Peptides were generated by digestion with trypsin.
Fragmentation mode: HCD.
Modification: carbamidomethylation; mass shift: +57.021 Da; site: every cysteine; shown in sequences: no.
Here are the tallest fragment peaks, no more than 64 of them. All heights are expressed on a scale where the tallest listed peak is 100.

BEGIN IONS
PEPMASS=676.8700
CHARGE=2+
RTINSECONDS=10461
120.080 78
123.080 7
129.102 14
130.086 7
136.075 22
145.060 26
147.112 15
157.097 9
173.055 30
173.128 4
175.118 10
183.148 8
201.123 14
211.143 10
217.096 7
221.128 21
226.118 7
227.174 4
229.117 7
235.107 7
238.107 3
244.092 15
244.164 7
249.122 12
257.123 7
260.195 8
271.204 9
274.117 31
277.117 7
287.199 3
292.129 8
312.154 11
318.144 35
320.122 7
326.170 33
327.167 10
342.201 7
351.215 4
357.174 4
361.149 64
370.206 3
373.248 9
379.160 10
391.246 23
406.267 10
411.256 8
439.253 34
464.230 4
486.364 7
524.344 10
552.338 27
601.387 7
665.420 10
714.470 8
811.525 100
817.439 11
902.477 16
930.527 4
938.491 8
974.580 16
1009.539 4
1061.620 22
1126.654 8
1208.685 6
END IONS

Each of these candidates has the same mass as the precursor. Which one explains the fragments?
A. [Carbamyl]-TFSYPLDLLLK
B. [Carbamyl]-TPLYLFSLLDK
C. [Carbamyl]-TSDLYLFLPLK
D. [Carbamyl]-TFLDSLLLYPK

Selected: A, [Carbamyl]-TFSYPLDLLLK. The number of matched b and y ions is 13 for A, 3 for B, 4 for C and 6 for D.

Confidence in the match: probable
Peaks accounted for: 120.080 (imm(F)), 129.102 (y1-18), 130.086 (y1-17), 136.075 (imm(Y)), 145.060 (b1), 147.112 (y1), 183.148 (PL-28 internal), 201.123 (LD-28 internal), 211.143 (PL internal), 217.096 (FS-18 internal), 227.174 (LL internal), 229.117 (LD internal), 235.107 (FS internal), 260.195 (y2), 274.117 (b2-18), 292.129 (b2), 326.170 (PLD internal), 342.201 (LDL internal), 361.149 (b3-18), 379.160 (b3), 406.267 (y7^2+), 439.253 (PLDL internal), 486.364 (y4), 552.338 (PLDLL internal), 601.387 (y5), 665.420 (PLDLLL internal), 714.470 (y6), 811.525 (y7), 974.580 (y8), 1061.620 (y9), 1208.685 (y10)